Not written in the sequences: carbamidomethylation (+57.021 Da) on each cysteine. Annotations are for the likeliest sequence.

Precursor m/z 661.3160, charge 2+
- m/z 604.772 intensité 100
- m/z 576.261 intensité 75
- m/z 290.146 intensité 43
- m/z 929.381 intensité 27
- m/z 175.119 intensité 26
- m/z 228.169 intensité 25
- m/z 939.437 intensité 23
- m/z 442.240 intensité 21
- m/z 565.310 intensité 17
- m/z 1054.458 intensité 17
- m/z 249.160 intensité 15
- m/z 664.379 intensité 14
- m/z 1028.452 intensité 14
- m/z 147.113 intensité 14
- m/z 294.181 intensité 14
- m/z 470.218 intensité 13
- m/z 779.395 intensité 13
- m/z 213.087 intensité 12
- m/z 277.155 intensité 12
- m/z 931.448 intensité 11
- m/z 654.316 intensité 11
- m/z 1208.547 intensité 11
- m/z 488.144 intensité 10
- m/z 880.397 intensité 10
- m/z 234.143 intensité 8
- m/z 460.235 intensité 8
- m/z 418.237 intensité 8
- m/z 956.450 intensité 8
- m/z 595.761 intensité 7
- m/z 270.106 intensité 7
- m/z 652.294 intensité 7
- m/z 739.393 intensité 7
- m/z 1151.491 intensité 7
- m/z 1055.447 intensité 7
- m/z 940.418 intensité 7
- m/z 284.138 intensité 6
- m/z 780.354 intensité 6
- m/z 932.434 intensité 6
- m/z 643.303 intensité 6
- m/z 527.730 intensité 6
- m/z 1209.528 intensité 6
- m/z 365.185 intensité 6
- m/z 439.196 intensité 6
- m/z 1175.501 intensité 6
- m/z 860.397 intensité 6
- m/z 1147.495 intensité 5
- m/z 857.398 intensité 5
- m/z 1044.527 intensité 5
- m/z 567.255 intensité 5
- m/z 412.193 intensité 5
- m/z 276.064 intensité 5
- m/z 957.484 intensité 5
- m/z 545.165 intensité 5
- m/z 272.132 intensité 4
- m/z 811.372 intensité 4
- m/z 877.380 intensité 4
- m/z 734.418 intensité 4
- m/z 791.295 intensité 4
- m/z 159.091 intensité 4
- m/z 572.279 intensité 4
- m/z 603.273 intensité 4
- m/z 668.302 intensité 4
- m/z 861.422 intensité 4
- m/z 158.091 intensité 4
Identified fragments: y1+ +R 175.119, y2+ +D 290.146, y3+ +K 418.237, y4+ +F 565.310, y5+ +V 664.379, y6+ +D 779.395, y7+ +C 939.437, y7++ 470.218, y8+ +D 1054.458, y8++ 527.730, y9++ +P 576.261, y10+ +G 1208.547, y10++ 604.772, b10+ 1147.495, y1-NH3+ 158.091, y2-H2O+ 272.132, y9-H2O++ 567.255, y10-H2O++ 595.761, b4-H2O+ 365.185, internal PD 213.087, internal DC 276.064, internal PDCD 488.144
Leading candidate: IGPDCDVFKDR
Estimated confidence: secure, 99%
Lower-ranked matches: none
Mods: only the fixed ones
Precursor error: +3.2 ppm
Intensity explained: 55%
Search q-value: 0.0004
Source protein: Kazal-like domain-containing protein (A0A9L0R9V3)
Organism: Equus caballus
Neutral mass: 1320.617 Da
Stretches of unproven order: none

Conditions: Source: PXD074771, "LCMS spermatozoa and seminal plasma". Sampled organism(s): Equus caballus. Experimental condition: material: seminal plasma. Proteins were proteolysed with trypsin. Fragmentation was carried out by HCD, with Q Exactive HF as the instrument.